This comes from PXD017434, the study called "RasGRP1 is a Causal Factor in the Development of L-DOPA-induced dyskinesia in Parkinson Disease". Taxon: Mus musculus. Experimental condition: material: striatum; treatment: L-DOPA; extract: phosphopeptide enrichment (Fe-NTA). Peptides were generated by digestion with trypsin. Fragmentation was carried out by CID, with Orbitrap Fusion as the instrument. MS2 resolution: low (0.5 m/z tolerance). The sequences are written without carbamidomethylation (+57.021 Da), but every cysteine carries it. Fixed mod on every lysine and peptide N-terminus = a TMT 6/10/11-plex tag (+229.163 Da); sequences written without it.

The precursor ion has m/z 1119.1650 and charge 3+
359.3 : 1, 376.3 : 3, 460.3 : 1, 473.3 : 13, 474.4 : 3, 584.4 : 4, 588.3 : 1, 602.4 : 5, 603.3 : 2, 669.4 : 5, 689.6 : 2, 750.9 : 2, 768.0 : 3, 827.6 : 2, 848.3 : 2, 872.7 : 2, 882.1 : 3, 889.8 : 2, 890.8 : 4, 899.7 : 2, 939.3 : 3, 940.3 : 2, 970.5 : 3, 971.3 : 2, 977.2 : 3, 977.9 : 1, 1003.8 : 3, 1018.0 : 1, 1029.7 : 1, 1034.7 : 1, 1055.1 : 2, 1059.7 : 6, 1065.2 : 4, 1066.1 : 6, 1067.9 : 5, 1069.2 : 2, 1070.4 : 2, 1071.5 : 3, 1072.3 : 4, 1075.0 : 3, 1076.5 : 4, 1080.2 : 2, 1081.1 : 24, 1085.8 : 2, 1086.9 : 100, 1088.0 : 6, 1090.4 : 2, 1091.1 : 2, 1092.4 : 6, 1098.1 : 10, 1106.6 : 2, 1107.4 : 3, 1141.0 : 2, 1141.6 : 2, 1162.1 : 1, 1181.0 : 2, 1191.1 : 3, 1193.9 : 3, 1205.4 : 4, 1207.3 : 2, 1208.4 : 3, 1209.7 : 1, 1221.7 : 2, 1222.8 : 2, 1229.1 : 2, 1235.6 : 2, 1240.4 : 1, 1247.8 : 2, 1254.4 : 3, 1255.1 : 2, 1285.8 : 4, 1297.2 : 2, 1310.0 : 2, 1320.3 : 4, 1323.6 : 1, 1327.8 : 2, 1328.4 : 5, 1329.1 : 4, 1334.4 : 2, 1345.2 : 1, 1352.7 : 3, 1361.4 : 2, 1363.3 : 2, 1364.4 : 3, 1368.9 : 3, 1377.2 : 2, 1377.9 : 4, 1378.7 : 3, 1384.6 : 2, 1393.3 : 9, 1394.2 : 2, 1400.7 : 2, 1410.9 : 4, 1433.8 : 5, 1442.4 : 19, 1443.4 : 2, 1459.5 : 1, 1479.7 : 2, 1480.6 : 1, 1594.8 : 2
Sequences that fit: {"ETQTPLATHQS[+79.9663]EEDEEDEEM[+15.9949]VEPK": "90%", "ETQTPLAT[+79.9663]HQSEEDEEDEEM[+15.9949]VEPK": "10%"}
The fragments leave the site open.
PTMs: phosphorylation on S11 and oxidation on M20
Theoretical neutral mass: 3354.4740 Da
Error: -0.2 ppm
Intensity explained: 45%
Backbone bonds with an ion: 10 of 23
Species: Mus musculus
Precursor neutral mass: 3354.473 Da
Residues whose order the peaks leave open: E1-Q3, T4-L6, H9-D14, E18-V21
Assigned peaks (top candidate): 376.3 (y1), 473.3 (y2), 602.4 (y3), 1106.6 (y7), 1221.7 (y8), 1479.7 (y10), 1384.6 (y21(2+)), 899.7 (b6), 970.5 (b7), 1071.5 (b8), 1067.9 (b16(2+)), 1442.4 (b22(2+)), 584.4 (y3-18), 768.0 (b12-98(2+)), 1076.5 (b17-98(2+)), 1393.3 (b22-98(2+)), 1086.9 (p-98(3+)), 474.4 (y2 isotope), 603.3 (y3 isotope), 971.3 (b7 isotope), 1222.8 (y8 isotope), 1480.6 (y10 isotope)